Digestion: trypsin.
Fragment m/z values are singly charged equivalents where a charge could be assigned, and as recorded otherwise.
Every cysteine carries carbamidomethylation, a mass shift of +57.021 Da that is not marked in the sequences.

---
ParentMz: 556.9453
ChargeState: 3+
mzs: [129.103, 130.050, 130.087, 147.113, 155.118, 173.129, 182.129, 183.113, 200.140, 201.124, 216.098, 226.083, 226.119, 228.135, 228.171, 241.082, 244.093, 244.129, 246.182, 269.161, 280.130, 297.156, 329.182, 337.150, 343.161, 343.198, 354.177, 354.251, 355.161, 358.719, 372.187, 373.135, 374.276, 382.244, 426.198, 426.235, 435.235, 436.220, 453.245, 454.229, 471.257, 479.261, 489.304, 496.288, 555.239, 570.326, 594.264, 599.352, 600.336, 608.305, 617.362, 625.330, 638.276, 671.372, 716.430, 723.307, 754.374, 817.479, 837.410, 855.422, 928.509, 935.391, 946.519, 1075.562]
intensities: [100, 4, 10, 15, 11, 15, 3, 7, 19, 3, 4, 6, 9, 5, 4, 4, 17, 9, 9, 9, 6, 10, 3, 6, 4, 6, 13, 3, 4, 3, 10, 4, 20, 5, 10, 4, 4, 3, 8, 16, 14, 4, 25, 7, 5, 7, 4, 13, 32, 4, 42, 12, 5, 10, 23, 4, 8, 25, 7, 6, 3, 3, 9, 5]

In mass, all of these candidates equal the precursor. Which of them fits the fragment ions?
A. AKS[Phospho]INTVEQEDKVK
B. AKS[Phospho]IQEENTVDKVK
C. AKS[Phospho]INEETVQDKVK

Final answer: C, AKS[Phospho]INEETVQDKVK.

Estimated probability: 0.99
Fragment assignments: 129.103 (y1-H2O) | 130.087 (y1-NH3) | 147.113 (y1) | 173.129 (internal TV-CO) | 182.129 (b2-H2O) | 183.113 (b2-NH3) | 200.140 (b2) | 201.124 (internal TV) | 216.098 (internal NE-CO) | 226.083 (internal NE-H2O) | 228.135 (internal IN) | 228.171 (y2-H2O) | 244.093 (internal NE) | 244.129 (internal DK) | 246.182 (y2) | 269.161 (b3-H3PO4) | 329.182 (internal TVQ) | 343.161 (internal VQD) | 343.198 (internal DKV) | 358.719 (y6²⁺) | 372.187 (internal QDK) | 373.135 (internal NEE) | 374.276 (y3) | 382.244 (b4-H3PO4) | 471.257 (internal VQDK) | 489.304 (y4) | 496.288 (b5-H3PO4) | 594.264 (b5) | 599.352 (y5-H2O) | 600.336 (y5-NH3) | 617.362 (y5) | 625.330 (b6-H3PO4) | 716.430 (y6) | 723.307 (b6) | 754.374 (b7-H3PO4) | 817.479 (y7) | 855.422 (b8-H3PO4) | 928.509 (y8-H2O) | 935.391 (b8-H2O) | 946.519 (y8) | 1075.562 (y9)